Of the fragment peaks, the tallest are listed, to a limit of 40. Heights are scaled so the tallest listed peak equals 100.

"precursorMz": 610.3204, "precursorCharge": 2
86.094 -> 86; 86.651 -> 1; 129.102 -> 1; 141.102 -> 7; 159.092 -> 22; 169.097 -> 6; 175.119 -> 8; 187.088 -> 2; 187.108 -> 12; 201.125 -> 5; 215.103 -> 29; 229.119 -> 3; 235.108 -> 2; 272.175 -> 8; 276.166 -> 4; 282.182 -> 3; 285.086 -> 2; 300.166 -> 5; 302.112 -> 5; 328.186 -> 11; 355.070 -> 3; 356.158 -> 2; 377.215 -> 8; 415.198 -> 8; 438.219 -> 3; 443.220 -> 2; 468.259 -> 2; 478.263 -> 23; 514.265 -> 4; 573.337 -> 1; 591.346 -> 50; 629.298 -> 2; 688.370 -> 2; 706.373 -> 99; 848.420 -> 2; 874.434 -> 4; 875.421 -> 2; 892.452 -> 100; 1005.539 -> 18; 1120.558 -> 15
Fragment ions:
175.119 y1+
276.166 y2+
377.215 y3+
478.263 y4+
591.346 y5+
706.373 y6+
892.452 y7+
1005.539 y8+
1120.558 y9+
215.103 b2+
328.186 b3+
514.265 b4+
629.298 b5+
573.337 y5-H2O+
874.434 y7-H2O+
875.421 y7-NH3+
438.219 y7-NH3++
187.108 a2+
201.125 internal-DI-CO
229.119 internal-DI
302.112 internal-WD
415.198 internal-DIW
159.092 imm(W)
Call: VDIWDLTTTR
P(correct): 0.99
Mods: none
Calculated monoisotopic mass: 1218.6245 Da
Mass error: +1.5 ppm
Matched intensity: 76%
Backbone bonds with an ion: 9 of 9
Source protein: Vacuolar protein sorting/targeting protein 10 (SMACR_04327, A0A8S9A505)
Location: 1196-1205
Measured neutral mass: 1218.626 Da
Residues whose order the peaks leave open: none

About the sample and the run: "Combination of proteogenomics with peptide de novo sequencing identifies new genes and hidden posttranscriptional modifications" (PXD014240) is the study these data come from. The biological source of the sample is Sordaria macrospora. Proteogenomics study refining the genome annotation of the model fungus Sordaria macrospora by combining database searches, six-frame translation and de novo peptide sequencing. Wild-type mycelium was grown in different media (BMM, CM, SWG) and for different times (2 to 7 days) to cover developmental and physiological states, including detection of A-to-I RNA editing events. enzyme=trypsin.